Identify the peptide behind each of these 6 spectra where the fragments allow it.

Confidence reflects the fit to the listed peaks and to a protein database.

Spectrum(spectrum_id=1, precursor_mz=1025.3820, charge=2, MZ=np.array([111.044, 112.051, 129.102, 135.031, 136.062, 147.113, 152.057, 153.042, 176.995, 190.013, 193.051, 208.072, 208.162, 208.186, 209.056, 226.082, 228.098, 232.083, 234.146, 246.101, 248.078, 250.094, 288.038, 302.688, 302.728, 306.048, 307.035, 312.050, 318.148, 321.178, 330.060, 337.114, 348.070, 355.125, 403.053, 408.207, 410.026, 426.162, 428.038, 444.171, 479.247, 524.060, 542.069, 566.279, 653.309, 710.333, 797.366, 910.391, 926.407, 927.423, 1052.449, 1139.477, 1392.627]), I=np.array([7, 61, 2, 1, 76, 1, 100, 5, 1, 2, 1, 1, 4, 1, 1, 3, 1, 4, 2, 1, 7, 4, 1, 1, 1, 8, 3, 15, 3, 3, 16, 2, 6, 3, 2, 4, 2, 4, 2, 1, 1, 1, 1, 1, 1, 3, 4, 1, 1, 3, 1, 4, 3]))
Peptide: ES(+79.97)SSAASISGS(+79.97)ESGSSASSSK
Confidence in the match: long shot
Close rivals: ESS(+79.97)SAASISGS(+79.97)ESGSSASSSK - long shot; ESSS(+79.97)AASISGS(+79.97)ESGSSASSSK - long shot; ES(+79.97)SSAASIS(+79.97)GSESGSSASSSK - long shot
Precursor neutral mass: 2048.749 Da
Peak identities (top candidate): 147.113 y1 | 234.146 y2 | 321.178 y3 | 408.207 y4 | 479.247 y5 | 566.279 y6 | 653.309 y7 | 710.333 y8 | 797.366 y9 | 926.407 y10 | 129.102 y1-H2O | 1052.449 y12-H3PO4 | 1139.477 y13-H3PO4 | 444.171 b5-H3PO4

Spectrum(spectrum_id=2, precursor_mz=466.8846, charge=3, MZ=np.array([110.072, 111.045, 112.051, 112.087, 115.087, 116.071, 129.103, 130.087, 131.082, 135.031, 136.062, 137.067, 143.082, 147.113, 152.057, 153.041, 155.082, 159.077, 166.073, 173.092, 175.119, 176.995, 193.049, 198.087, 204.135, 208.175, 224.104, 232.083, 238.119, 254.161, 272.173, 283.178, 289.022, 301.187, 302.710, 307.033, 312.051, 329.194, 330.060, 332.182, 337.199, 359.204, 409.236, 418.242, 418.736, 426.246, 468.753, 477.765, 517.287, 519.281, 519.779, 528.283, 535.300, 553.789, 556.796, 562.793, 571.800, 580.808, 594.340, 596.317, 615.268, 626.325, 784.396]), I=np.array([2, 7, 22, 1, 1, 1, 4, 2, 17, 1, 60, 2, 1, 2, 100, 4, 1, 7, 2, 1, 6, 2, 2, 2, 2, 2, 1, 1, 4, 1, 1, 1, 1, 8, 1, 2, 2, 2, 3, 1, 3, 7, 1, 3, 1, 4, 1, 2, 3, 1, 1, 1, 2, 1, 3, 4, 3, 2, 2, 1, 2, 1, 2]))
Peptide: SASTTARPST(+79.97)PSR
Confidence in the match: toss-up
Close rivals: SASTTARPS(+79.97)TPSR - long shot; SASTT(+79.97)ARPSTPSR - long shot
Taxon: Neurospora crassa
Precursor neutral mass: 1397.632 Da
Peak identities (top candidate): 175.119 y1 | 359.204 y3 | 159.077 b2 | 626.325 y6-H3PO4 | 477.765 y9-H3PO4++ | 528.283 y10-H3PO4++ | 571.800 y11-H3PO4++ | 131.082 a2 | 112.087 imm R-NH3

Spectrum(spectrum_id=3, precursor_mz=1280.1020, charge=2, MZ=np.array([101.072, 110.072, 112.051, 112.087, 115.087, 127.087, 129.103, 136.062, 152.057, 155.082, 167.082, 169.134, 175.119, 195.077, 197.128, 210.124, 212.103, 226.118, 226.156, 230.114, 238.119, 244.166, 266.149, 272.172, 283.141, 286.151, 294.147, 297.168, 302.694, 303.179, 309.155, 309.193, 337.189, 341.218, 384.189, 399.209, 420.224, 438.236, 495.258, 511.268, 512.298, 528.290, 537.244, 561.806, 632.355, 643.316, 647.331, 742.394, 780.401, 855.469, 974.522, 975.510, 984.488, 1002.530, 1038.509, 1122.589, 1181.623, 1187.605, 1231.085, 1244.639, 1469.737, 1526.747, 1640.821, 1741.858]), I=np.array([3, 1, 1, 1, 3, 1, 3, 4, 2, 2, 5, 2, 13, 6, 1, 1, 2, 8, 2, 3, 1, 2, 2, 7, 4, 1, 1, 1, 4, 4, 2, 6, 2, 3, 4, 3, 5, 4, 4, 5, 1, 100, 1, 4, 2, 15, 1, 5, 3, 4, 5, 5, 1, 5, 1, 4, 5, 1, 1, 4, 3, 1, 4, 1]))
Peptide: AS(+79.97)PVTGPQTGGGPQGGQFLVDPQQR
Confidence in the match: likely
Close rivals: ASPVT(+79.97)GPQTGGGPQGGQFLVDPQQR - long shot
Taxon: Neurospora crassa
Precursor neutral mass: 2558.189 Da
Peak identities (top candidate): 175.119 y1 | 303.179 y2 | 528.290 y4 | 643.316 y5 | 742.394 y6 | 855.469 y7 | 1002.530 y8 | 1187.605 y10 | 1244.639 y11 | 1469.737 y13 | 1526.747 y14 | 1640.821 y16 | 1741.858 y17 | 286.151 y2-NH3 | 511.268 y4-NH3 | 238.119 b3-H3PO4 | 337.189 b4-H3PO4 | 438.236 b5-H3PO4 | 495.258 b6-H3PO4 | 127.087 internal GP-CO | 155.082 internal GP | 169.134 internal PV-CO | 197.128 internal PV | 212.103 internal GGP | 226.118 internal PQ | 230.114 internal QT | 283.141 internal GPQ | 384.189 internal TGPQ | 101.072 imm Q | 112.087 imm R-NH3

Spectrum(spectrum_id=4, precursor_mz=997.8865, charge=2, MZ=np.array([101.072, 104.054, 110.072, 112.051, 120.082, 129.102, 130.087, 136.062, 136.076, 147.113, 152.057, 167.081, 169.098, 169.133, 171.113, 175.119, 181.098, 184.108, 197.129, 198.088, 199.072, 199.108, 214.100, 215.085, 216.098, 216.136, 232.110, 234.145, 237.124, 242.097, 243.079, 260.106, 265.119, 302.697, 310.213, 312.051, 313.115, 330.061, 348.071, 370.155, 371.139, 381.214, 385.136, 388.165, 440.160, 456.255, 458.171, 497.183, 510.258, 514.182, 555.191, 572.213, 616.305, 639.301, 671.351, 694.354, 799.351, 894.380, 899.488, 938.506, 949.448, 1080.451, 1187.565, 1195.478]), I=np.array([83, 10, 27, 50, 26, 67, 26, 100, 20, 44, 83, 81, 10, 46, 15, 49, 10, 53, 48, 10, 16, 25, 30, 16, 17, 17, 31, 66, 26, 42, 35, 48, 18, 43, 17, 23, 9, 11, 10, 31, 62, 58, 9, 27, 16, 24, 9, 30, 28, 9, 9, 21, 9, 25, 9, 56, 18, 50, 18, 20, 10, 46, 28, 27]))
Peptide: QMQSGGLDGEGS(+79.97)EEEFSK
Confidence in the match: near certain
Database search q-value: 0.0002
Taxon: Neurospora crassa
Precursor neutral mass: 1993.758 Da
Residues whose order the peaks leave open: Q1-M2, S4-E13
Peak identities: 147.113 y1 | 234.145 y2 | 381.214 y3 | 510.258 y4 | 639.301 y5 | 260.106 b2 | 388.165 b3 | 129.102 y1-H2O | 130.087 y1-NH3 | 216.136 y2-H2O | 894.380 y8-H3PO4 | 1080.451 y10-H3PO4 | 1195.478 y11-H3PO4 | 242.097 b2-H2O | 243.079 b2-NH3 | 370.155 b3-H2O | 371.139 b3-NH3 | 458.171 b4-NH3 | 572.213 b6-NH3 | 101.072 a1 | 232.110 a2 | 171.113 internal GL | 198.088 internal QS-H2O | 216.098 internal QS | 104.054 imm M | 120.082 imm F

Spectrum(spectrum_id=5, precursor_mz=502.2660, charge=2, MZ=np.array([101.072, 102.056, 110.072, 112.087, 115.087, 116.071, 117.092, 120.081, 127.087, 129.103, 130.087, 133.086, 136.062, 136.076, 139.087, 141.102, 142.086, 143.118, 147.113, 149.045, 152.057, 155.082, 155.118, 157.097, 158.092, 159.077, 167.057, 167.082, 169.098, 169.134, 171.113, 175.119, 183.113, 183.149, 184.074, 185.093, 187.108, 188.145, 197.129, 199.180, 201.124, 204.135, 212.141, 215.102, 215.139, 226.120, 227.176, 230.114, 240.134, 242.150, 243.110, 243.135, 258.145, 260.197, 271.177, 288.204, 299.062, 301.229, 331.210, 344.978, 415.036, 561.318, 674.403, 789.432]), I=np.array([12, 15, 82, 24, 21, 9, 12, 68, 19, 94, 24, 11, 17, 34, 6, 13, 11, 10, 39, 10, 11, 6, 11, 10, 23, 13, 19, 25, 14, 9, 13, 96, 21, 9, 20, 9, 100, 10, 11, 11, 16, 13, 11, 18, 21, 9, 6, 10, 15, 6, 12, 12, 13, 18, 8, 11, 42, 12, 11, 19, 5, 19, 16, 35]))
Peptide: DVDLC(+57.02)IIR
Confidence in the match: near certain
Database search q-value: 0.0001
Taxon: Neurospora crassa
Precursor neutral mass: 1002.517 Da
Residues whose order the peaks leave open: D1-V2, C5-I6
Peak identities: 175.119 y1 | 288.204 y2 | 561.318 y4 | 674.403 y5 | 789.432 y6 | 215.102 b2 | 158.092 y1-NH3 | 271.177 y2-NH3 | 187.108 a2 | 112.087 imm R-NH3

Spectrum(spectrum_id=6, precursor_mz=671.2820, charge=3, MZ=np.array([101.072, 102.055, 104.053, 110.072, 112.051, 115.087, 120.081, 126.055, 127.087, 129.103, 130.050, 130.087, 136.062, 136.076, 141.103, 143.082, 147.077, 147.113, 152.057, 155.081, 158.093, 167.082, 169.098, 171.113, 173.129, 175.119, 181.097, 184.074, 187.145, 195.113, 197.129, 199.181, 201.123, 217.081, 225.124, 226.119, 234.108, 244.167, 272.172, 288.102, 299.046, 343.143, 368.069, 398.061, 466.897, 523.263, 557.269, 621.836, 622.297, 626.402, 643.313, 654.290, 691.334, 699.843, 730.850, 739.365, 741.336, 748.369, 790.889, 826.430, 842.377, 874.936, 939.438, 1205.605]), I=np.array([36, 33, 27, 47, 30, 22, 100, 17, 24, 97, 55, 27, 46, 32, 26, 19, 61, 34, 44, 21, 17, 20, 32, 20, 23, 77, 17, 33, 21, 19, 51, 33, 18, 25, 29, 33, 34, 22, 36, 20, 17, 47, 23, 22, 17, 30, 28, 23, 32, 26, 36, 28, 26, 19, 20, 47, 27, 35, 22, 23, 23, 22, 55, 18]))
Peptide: S(+79.97)MSMPPPSDSSEDRRPR
Confidence in the match: very likely
Close rivals: SMS(+79.97)MPPPSDSSEDRRPR - long shot
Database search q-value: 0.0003
Taxon: Neurospora crassa
Precursor neutral mass: 2010.824 Da
Residues whose order the peaks leave open: S1-M2, S3-M4, P6-R15
Peak identities (top candidate): 175.119 y1 | 272.172 y2 | 699.843 y12++ | 748.369 y13++ | 299.046 b2 | 158.093 y1-NH3 | 691.334 y12-NH3++ | 739.365 y13-H2O++ | 288.102 b3-H3PO4 | 368.069 b3-H2O | 102.055 imm E | 104.053 imm M

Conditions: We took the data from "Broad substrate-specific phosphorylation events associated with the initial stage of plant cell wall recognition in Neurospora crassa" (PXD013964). In terms of species, the sample is from Neurospora crassa. Proteins were subjected to digestion with trypsin. Tandem mass spectra were obtained on Q Exactive.